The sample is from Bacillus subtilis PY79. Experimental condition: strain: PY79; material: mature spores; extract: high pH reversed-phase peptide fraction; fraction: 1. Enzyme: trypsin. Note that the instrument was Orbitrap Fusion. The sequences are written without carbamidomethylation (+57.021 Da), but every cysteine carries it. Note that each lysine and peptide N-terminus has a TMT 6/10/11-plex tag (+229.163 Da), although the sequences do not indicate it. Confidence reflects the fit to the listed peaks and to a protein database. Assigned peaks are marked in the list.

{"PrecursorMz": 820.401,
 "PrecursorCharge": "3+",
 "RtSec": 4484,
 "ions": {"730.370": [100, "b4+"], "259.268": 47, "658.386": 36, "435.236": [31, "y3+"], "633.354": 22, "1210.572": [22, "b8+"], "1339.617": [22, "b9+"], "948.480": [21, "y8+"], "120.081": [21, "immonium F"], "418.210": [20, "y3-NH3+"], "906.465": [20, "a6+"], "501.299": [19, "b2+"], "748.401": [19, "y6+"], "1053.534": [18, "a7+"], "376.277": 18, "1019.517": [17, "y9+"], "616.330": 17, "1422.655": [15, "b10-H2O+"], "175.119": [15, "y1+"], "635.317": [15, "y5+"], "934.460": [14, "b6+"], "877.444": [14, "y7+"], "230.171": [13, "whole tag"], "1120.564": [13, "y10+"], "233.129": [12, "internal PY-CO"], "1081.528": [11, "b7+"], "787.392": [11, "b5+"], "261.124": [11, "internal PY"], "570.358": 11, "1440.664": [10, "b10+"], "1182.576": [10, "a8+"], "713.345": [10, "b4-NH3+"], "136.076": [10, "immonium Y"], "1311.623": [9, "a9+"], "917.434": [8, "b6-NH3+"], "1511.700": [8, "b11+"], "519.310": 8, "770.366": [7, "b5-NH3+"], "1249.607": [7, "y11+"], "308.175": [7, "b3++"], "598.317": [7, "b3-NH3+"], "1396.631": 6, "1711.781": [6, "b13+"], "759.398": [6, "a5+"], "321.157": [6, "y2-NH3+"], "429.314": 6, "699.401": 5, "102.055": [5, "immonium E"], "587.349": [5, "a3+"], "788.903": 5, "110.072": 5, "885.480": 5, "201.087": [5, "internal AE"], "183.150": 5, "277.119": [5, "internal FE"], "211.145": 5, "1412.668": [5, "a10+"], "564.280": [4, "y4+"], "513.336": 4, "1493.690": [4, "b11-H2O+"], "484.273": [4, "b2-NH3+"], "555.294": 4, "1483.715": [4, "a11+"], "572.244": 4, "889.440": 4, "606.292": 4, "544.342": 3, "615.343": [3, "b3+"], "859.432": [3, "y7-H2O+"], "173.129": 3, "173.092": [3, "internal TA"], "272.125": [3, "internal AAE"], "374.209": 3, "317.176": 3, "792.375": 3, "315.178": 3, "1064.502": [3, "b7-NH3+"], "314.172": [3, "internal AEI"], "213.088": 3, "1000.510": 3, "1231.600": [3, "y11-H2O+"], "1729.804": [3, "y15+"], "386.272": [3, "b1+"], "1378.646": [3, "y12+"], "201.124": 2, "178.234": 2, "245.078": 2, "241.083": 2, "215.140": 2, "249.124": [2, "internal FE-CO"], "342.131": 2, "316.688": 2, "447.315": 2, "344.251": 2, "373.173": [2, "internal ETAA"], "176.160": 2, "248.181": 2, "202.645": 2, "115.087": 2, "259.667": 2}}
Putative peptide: RDNDGFFEETAAEIAEPYR (confidence 0.90)
Mods: only the fixed ones | Elemental formula: C105[13C]4H160N27[15N]O37 | Calculated mass: 2458.1604 Da | Explained intensity: 71% | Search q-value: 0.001 | Taxon: Bacillus subtilis | Specificity: one end was not made by the enzyme | Order taken from the database: P17-Y18